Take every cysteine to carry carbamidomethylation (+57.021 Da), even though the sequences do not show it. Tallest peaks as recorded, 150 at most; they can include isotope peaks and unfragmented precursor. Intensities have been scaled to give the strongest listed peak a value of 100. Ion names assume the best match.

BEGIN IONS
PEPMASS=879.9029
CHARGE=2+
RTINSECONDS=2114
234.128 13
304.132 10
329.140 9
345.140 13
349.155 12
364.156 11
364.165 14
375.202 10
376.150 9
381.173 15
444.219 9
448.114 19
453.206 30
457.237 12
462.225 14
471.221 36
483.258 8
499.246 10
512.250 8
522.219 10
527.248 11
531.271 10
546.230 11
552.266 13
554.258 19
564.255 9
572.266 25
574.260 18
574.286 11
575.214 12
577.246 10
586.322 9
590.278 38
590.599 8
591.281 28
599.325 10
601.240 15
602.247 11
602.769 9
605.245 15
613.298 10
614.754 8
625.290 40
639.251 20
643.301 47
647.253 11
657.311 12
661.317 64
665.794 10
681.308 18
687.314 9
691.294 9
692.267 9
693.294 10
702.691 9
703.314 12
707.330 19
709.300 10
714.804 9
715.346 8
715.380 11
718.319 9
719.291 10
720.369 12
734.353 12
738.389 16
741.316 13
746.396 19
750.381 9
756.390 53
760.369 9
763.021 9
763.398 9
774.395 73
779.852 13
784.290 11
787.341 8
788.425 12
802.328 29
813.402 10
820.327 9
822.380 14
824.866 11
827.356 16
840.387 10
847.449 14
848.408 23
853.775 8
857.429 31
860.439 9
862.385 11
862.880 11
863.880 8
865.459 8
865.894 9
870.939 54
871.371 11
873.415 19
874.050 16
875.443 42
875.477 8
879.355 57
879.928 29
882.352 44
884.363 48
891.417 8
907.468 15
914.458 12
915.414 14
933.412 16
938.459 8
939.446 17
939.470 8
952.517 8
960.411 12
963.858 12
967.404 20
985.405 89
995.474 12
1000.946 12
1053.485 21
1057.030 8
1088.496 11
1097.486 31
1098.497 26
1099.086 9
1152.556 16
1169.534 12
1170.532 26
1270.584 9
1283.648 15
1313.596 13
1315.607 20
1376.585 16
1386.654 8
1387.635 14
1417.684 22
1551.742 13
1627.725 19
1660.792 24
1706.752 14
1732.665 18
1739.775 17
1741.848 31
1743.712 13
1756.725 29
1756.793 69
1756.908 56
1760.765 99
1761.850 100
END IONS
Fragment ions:
m/z 381.173: y3
m/z 639.251: y5
m/z 827.356: y7
m/z 884.363: y8
m/z 985.405: y9
m/z 1169.534: y11
m/z 1270.584: y12
m/z 590.278: b7
m/z 661.317: b8
m/z 774.395: b9
m/z 875.443: b10
m/z 364.156: y3-NH3
m/z 967.404: y9-H2O
m/z 1627.725: y16-NH3
m/z 471.221: b6-H2O
m/z 572.266: b7-H2O
m/z 643.301: b8-H2O
m/z 756.390: b9-H2O
m/z 857.429: b10-H2O
m/z 914.458: b11-H2O
m/z 847.449: a10
m/z 345.140: int. ESQ
m/z 591.281: b7 iso1
Top candidate: GGTSSVTALTGSTEESQF
Match confidence: highly likely
Mods: none
Chemical formula: C72H115N19O32
Cleavages seen: 8 of 17
Protein's organism: Escherichia coli
Peptide ends: one end was not made by the enzyme
Order not fixed by the main ion series: G1-V6, S12-T13, S16-F18

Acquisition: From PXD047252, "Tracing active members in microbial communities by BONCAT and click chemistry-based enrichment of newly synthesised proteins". The study covers Saccharomyces cerevisiae and Escherichia coli str. K-12 substr. W3110. The sample: extract: newly synthesised protein eluate (amino acid-blocked streptavidin beads). Protease used: trypsin. Measurements were performed with Bruker Daltonics timsTOF series as the instrument.